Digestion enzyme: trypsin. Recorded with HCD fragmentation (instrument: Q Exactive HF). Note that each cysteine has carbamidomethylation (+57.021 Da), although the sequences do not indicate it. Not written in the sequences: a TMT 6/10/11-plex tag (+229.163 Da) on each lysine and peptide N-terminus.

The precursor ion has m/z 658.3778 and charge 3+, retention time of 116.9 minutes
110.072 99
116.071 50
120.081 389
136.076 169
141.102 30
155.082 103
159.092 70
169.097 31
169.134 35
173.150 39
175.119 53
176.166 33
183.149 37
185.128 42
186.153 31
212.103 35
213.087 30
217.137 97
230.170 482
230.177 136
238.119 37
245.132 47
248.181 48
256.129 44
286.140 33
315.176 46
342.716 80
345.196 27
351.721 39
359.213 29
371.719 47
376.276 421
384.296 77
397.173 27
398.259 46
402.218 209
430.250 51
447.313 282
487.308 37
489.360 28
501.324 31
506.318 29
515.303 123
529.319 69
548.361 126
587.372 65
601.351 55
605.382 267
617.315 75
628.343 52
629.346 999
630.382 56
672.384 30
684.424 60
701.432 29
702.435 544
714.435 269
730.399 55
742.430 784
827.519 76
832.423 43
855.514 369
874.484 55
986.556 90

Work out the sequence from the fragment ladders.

The precursor appears at m/z 658.3778 with charge 3+; its neutral mass is 1972.112 Da.

In the y series, reading runs from the C-terminus and begins at water plus a proton (19.018):
y1 376.276: +357.258 = K(+229.16)
y2 447.313: +71.037 = A
y3 548.361: +101.048 = T
y4 605.382: +57.021 = G
y5 702.435: +97.053 = P
y7 874.484: +172.049 = a gap that could be D + G
Step from the final y ion to the whole peptide (MH+): 1098.63 = a gap of unknown composition

The b series goes from the N-terminus, and its starting value is a proton (1.007):
b2 402.218: +401.211 = a gap that could be D + G, after taking off the terminal +229.16
b3 515.303: +113.085 = L/I
b4 629.346: +114.043 = N
b5 742.430: +113.084 = L/I
b6 855.514: +113.084 = L/I
b7 986.556: +131.042 = M

Across the two ladders, b 986.556 to the complement of y 874.484: 113.09 = L/I

Partial sequence: (401.211 Da)LNLLML(172.049 Da)PGTAK. Leu and Ile weigh the same, so both are written L.

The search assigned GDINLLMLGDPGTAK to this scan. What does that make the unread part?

401.211 Da is (tmt)-GD, whose residues add up to 401.211.
172.049 Da is GD, whose residues add up to 172.048.
Total: 1972.107 Da calculated, 1972.112 Da from the precursor.

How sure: 99%
Peak annotations:
ion	m/z
y1	376.276
y2	447.313
y3	548.361
y4	605.382
y5	702.435
y5²⁺	351.721
y7	874.484
b2	402.218
b3	515.303
b4	629.346
b5	742.430
b6	855.514
b7	986.556
y4-H2O	587.372
y5-H2O	684.424
y5-H2O²⁺	342.716
a3	487.308
a4	601.351
a5	714.435
a6	827.519
int(PG)	155.082
int(DP)	213.087
int(LM-CO)	217.137
int(PGT-H2O)	238.119
int(LM)	245.132
int(PGT)	256.129
int(LGD)	286.140
cleaved tag	230.170